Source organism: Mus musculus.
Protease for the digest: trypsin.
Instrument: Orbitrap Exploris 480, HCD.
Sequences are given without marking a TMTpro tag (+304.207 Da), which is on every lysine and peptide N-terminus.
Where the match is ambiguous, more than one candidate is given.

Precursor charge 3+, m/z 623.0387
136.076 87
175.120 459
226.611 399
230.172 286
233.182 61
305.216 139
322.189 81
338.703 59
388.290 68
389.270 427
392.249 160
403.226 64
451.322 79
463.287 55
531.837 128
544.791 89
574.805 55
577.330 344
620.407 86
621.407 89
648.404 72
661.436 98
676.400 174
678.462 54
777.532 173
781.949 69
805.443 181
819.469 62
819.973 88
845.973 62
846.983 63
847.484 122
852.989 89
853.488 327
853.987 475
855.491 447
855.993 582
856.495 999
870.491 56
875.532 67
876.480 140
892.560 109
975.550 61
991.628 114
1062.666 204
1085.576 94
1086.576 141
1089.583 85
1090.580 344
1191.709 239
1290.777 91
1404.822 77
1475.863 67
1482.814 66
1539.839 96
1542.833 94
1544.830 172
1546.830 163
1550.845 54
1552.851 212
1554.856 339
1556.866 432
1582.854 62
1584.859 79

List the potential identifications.
SANVEAVDVAKR
Conf.: almost certain

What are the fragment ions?
175.120 → y1
389.270 → y4++
577.330 → b3
1090.580 → b8
1191.709 → y8
1062.666 → y7
805.443 → b5
676.400 → b4
777.532 → y4
392.249 → b1
876.480 → b6
305.216 → intact tag
531.837 → y7++
991.628 → y6
892.560 → y5
661.436 → y3-NH3
1290.777 → y9
1404.822 → y10
648.404 → a4
1475.863 → y11
875.532 → y5-NH3
975.550 → b7
463.287 → b2
678.462 → y3

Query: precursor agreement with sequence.
Calc. m/z 623.0346, error +6.6 ppm.

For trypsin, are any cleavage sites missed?
The count is 1, after K11.